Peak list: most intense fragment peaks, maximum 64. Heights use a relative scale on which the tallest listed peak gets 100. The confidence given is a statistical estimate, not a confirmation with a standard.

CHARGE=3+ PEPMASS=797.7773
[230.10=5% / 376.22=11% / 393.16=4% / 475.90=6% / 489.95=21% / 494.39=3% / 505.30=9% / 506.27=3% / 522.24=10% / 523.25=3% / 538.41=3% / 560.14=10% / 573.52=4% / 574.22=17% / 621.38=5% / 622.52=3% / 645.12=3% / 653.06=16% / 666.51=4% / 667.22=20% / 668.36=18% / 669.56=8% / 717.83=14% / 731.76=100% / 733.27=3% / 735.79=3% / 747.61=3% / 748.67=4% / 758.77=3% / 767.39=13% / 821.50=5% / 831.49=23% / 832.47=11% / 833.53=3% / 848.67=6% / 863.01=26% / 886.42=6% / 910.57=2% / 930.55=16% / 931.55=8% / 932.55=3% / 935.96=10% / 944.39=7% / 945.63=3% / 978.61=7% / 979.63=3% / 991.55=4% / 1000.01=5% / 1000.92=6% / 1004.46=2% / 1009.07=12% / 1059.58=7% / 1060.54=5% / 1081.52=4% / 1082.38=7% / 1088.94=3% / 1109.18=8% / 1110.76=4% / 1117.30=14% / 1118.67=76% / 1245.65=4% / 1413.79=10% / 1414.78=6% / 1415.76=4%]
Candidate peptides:
1) [TMT6plex]-YEVK[TMT6plex]PAWEVYYEK[TMT6plex] (99%)
PTMs: a TMT 6/10/11-plex tag on the N-terminus, a TMT 6/10/11-plex tag on K4 and a TMT 6/10/11-plex tag on K13
Molecular formula: C107[13C]12H174N19[15N]3O29
Calculated mass: 2390.3131 Da
Intensity explained: 65%
Protein match: SAM domain-containing protein (PECAL_5P27680, A0A8J2SYD0)
Residues: 196-208
Stretches of unproven order: none
Fragment assignments: 376.22 y1 | 393.16 b1 | 489.95 b4++ | 505.30 y2 | 506.27 y2 isotope | 522.24 b2 | 523.25 b2 isotope | 538.41 b5++ | 574.22 b6++ | 621.38 b3 | 622.52 b3 isotope | 667.22 y12+++ or b7++ | 668.36 y3 | 669.56 y3 isotope | 731.76 b8++ | 831.49 y4 | 832.47 y4 isotope | 930.55 y5 | 931.55 y5 isotope | 935.96 y11++ or b11-NH3++ | 978.61 b4 | 979.63 b4 isotope | 1059.58 y6 | 1060.54 y6 isotope | 1118.67 a6 | 1245.65 y7 | 1413.79 y9 | 1414.78 y9 isotope

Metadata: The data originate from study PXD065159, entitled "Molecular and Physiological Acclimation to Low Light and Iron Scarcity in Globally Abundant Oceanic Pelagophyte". The sample derives from Pelagomonas calceolata. Experimental condition: strain: CCMP1756; material: cells; medium: Aquil synthetic seawater; mixed conditions: iron replete, deplete and resupply at high and low light, day and night, plus pooled reference; fraction: 3. Cleavage enzyme: trypsin. Run on LTQ Orbitrap Velos, fragmented with CID. Fragments were measured at unit resolution, so match them within 0.5 m/z.